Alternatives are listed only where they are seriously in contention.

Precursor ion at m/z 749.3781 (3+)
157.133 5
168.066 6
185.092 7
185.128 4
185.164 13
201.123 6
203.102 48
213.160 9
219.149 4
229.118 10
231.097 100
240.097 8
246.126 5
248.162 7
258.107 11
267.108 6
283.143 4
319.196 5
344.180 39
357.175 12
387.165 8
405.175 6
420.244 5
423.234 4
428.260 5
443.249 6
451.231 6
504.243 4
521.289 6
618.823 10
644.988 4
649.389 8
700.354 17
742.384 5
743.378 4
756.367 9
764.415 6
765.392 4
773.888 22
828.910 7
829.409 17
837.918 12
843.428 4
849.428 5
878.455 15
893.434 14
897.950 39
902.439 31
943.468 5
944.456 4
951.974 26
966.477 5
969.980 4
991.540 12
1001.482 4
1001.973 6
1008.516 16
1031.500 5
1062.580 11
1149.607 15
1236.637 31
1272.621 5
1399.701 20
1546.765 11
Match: TEIVEQFYSSALNDKTTATK
Match confidence: firm
Alternatives: none found
Chemical formula: C98H156N24O36 | Explained intensity: 81% | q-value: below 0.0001 | Observed mass: 2245.112 Da | Stretches of unproven order: T1-E2, T19-K20
Explained peaks:
157.133 5 internal AL-CO
168.066 6 ?
185.092 7 ?
185.128 4 internal AL
185.164 13 internal IV-CO
201.123 6 internal VE-CO
203.102 48 a2
213.160 9 internal IV
219.149 4 ?
229.118 10 internal VE
231.097 100 b2
240.097 8 internal EQ-H2O
246.126 5 ?
248.162 7 y2
258.107 11 internal EQ
267.108 6 ?
283.143 4 ?
319.196 5 y3
344.180 39 b3
357.175 12 internal VEQ
387.165 8 internal EQF-H2O
405.175 6 internal EQF
420.244 5 y4
423.234 4 ?
428.260 5 ?
443.249 6 b4
451.231 6 ?
504.243 4 internal VEQF
521.289 6 y5
618.823 10 y12++
644.988 4 ?
649.389 8 y6
700.354 17 b6
742.384 5 ?
743.378 4 prec-H2O+++
756.367 9 ?
764.415 6 y7
765.392 4 ?
773.888 22 y14++
828.910 7 y15-H2O++
829.409 17 b7-H2O
837.918 12 y15++
843.428 4 ?
849.428 5 ?
878.455 15 y8
893.434 14 y16-H2O++
897.950 39 ?
902.439 31 y16++
943.468 5 y17-NH3++
944.456 4 ?
951.974 26 y17++
966.477 5 ?
969.980 4 ?
991.540 12 y9
1001.482 4 ?
1001.973 6 ?
1008.516 16 y18++
1031.500 5 ?
1062.580 11 y10
1149.607 15 y11
1236.637 31 y12
1272.621 5 ?
1399.701 20 y13
1546.765 11 y14

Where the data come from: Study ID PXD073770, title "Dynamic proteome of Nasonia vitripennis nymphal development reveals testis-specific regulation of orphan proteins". Taxonomy: Nasonia vitripennis. Cleaved with trypsin. The spectra were recorded on Q Exactive HF.